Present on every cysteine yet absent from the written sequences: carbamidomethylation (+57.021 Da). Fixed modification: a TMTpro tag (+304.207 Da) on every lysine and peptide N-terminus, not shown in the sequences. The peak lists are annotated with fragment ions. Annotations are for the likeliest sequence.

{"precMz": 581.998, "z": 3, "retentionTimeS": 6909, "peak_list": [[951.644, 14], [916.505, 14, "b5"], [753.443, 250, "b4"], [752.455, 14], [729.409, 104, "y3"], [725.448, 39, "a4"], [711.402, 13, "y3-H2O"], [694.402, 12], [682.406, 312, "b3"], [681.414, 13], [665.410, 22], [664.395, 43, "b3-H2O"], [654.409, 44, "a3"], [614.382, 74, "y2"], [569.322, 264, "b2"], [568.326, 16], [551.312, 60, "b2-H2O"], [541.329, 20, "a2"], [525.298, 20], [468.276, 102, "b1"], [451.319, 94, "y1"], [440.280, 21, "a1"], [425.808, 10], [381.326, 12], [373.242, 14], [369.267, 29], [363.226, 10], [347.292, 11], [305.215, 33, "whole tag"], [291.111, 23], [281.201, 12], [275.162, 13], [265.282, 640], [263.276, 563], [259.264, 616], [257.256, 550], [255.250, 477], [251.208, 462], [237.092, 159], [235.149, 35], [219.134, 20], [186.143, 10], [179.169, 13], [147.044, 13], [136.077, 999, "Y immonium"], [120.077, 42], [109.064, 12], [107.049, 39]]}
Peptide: YTLAYVDYK
Certainty: 99%
Mods: only the fixed ones | Formula: C71[13C]14H128N12[15N]4O22 | Monoisotopic mass: 1742.9740 Da | Backbone bonds with an ion: 8 of 8 | From protein: Mitochondrial import receptor subunit TOM34 (Tomm34, A0A3L7HDR5) | Species: Cricetulus griseus | Precursor neutral mass: 1742.972 Da | Order not shown by the fragments: none

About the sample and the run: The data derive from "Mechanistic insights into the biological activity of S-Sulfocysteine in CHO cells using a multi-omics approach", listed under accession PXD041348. In terms of species, the sample is from Cricetulus griseus. Sample details: run type: fraction series; strain: CHO-K1 GS; material: cells; extract: tryptic peptides, high pH reversed-phase fraction; fraction: fraction 3. Digestion enzyme: trypsin. The instrument used was timsTOF Pro.